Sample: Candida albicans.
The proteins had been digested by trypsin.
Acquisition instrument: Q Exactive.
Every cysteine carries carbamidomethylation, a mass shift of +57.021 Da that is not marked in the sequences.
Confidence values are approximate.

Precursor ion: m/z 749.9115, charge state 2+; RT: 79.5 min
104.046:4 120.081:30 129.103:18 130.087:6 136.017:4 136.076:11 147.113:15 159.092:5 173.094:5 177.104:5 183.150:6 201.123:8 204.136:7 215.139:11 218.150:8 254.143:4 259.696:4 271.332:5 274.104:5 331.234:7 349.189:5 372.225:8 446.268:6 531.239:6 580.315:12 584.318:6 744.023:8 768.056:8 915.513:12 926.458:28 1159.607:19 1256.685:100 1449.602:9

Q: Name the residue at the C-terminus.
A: Lysine, symbol K.

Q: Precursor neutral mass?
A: That works out to 1497.808 Da: (m/z − 1.00728) × 2.

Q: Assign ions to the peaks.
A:
y1: 147.113
y2: 218.150
y3: 331.234
y4: 446.268
y8: 915.513
y10++: 580.315
y11: 1256.685
y1-H2O: 129.103
y1-NH3: 130.087
y2-NH3: 201.123
a2: 215.139
imm(F): 120.081

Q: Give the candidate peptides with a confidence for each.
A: EIPPFLQDLDIAK [99%]

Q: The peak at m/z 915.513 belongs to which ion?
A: You are looking at y8 at m/z 915.513, which corresponds to the last 8 residues (LQDLDIAK), charge 1+.